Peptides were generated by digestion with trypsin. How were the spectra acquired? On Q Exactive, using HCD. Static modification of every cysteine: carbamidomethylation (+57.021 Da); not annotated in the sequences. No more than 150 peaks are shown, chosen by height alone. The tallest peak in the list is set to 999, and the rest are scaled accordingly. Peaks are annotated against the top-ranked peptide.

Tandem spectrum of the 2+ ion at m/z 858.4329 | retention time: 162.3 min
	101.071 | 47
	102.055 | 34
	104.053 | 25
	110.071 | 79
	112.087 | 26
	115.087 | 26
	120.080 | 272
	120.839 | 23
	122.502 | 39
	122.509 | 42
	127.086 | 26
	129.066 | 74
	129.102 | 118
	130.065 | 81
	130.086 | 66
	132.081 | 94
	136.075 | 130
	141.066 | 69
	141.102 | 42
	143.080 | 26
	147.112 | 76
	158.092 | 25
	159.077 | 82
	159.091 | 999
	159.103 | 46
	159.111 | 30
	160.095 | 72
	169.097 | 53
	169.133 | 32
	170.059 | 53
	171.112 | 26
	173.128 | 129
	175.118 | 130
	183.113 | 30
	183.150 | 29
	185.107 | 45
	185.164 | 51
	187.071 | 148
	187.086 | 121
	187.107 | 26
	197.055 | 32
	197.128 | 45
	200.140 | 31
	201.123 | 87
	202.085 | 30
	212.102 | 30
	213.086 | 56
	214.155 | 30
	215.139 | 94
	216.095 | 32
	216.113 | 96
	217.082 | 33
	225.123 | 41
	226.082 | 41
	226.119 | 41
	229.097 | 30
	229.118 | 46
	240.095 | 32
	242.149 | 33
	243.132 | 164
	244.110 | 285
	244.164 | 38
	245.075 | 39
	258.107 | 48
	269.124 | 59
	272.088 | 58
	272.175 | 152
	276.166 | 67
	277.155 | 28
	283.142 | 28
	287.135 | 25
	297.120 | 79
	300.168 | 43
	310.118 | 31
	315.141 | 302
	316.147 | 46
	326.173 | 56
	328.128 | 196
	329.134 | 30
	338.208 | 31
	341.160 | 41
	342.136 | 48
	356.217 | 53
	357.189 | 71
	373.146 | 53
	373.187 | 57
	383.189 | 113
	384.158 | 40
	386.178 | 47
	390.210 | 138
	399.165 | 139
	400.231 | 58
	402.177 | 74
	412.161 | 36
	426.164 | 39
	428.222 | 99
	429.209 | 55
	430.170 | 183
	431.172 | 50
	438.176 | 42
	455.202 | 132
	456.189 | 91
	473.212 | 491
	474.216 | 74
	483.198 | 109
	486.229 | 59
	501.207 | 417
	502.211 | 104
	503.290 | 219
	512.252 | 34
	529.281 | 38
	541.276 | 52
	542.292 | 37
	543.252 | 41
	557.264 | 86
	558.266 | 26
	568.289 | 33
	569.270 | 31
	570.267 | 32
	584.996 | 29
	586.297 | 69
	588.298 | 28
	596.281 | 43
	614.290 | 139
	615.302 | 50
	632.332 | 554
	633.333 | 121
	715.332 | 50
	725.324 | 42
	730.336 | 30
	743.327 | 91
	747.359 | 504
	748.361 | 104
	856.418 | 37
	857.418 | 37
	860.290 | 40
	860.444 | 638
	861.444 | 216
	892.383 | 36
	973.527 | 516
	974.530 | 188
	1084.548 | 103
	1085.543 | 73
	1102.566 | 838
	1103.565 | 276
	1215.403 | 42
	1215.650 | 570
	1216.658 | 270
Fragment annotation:
- y1, 175.12
- y2, 276.17
- y3, 390.21
- y4, 503.29
- y5, 632.33
- y6, 747.36
- y7, 860.44
- y8, 973.53
- y9, 1102.57
- y10, 1215.65
- b2, 187.07
- b3, 258.11
- b5, 501.21
- b6, 614.29
- b7, 743.33
- b8, 856.42
- y1-NH3, 158.09
- y3-NH3, 373.19
- y5-NH3, 615.30
- y6-NH3, 730.34
- y9-H2O, 1084.55
- b3-H2O, 240.10
- b4-H2O, 297.12
- b5-H2O, 483.20
- b6-H2O, 596.28
- b7-H2O, 725.32
- a2, 159.08
- a5, 473.21
- a6, 586.30
- internal-AG-CO, 101.07
- internal-AG, 129.07
- internal-ID-CO, 201.12
- internal-IE-CO, 215.14
- internal-NT, 216.10
- internal-DE-CO, 217.08
- internal-IE-H2O, 225.12
- internal-ID, 229.12
- internal-IE, 243.13
- internal-DE, 245.08
- internal-WI-CO, 272.18
- internal-WI, 300.17
- internal-IEI-H2O, 338.21
- internal-IEI, 356.22
- internal-GWI, 357.19
- internal-WIE, 429.21
- internal-DAGW, 430.17
- internal-GWIE, 486.23
- internal-WIEI, 542.29
- imm. E, 102.06
- imm. R-NH3, 112.09
- imm. W, 159.09
- imm. W M+1, 160.10
- internal-DAGW M+1, 431.17
- a5 M+1, 474.22
- b5 M+1, 502.21
- y5 M+1, 633.33
- y6 M+1, 748.36
- b8 M+1, 857.42
- y7 M+1, 861.44
- y8 M+1, 974.53
- y9-H2O M+1, 1085.54
- y9 M+1, 1103.57
- y10 M+1, 1216.66
Hits: {"ADAGWIEIIDELNTR": 0.99}
Chemical formula: C75H118N20O26; Calculated monoisotopic mass: 1714.8526 Da; Intensity explained: 66%; Backbone bonds with an ion: 12 of 14; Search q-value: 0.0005; Residues the ladder does not order: A1-D2, G4-W5